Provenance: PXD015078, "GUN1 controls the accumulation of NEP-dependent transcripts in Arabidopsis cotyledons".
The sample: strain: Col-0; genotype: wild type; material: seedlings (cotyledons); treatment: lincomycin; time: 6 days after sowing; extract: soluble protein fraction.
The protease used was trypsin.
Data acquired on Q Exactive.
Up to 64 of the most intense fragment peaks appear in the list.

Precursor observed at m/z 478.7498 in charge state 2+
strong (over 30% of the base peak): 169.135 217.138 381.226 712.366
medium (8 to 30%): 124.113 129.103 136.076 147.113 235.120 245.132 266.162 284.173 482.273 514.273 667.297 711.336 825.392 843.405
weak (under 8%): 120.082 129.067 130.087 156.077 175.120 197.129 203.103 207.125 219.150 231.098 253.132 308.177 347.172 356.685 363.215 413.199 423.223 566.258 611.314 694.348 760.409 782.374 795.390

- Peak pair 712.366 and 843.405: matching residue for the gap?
  The gap is 131.039, which matches methionine (M), residue mass 131.040.

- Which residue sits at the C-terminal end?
  K (lysine).

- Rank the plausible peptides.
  {"LMTETPHK": "very strong"}

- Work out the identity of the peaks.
  y1	147.113
y2	284.173
y3	381.226
y4	482.273
y5	611.314
y6	712.366
y6^2+	356.685
y7	843.405
b2	245.132
y1-H2O	129.103
y1-NH3	130.087
y2-H2O	266.162
y3-H2O	363.215
y6-H2O	694.348
y7-H2O	825.392
y7-H2O^2+	413.199
a2	217.138
int TE-CO	203.103
int PH-CO	207.125
int TE	231.098
int PH	235.120

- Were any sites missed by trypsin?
  Missed cleavages: none.

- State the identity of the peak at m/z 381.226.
  Peak m/z 381.226 -> y3: the last 3 residues (PHK), charge 1+.

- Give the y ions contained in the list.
  y1, y2, y3, y4, y5, y6 and y7.

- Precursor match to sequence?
  Theoretical m/z = 478.7471, thus error = +5.6 ppm.